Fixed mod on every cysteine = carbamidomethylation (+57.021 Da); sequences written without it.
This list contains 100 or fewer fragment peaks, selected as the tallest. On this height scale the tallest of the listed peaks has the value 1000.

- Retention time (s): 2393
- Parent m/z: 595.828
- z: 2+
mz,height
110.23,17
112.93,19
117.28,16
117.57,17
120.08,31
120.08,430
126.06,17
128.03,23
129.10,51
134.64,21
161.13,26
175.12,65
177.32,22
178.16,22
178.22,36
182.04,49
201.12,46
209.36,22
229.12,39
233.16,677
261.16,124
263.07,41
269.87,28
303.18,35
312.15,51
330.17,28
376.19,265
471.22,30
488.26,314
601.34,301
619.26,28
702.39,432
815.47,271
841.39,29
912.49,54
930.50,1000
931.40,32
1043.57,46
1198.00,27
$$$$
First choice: FIDLTLGQQR (0.99)
Formula: C53H87N15O16; Theoretical neutral mass: 1189.6455 Da; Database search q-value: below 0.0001; Source protein: ABC transporter related (Fjoh_2622, A5FGL8); Location: 320-329; Precursor neutral mass: 1189.641 Da; Stretches of unproven order: G7-Q8
Ion assignments: {"120.08": "imm. F", "175.12": "y1", "201.12": "internal ID-CO", "229.12": "internal ID", "233.16": "a2", "261.16": "b2", "303.18": "y2", "312.15": "internal DLT-H2O", "330.17": "internal DLT", "376.19": "b3", "471.22": "y4-NH3", "488.26": "y4", "601.34": "y5", "702.39": "y6", "815.47": "y7", "912.49": "y8-H2O", "930.50": "y8", "1043.57": "y9"}

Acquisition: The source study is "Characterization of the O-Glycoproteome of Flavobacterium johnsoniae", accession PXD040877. The sample comes from Flavobacterium johnsoniae UW101. Conditions of this sample: strain: UW101; extract: SDS-PAGE gel bands, trypsin digest. Protease for the digest: trypsin. The instrument was Orbitrap Fusion Lumos.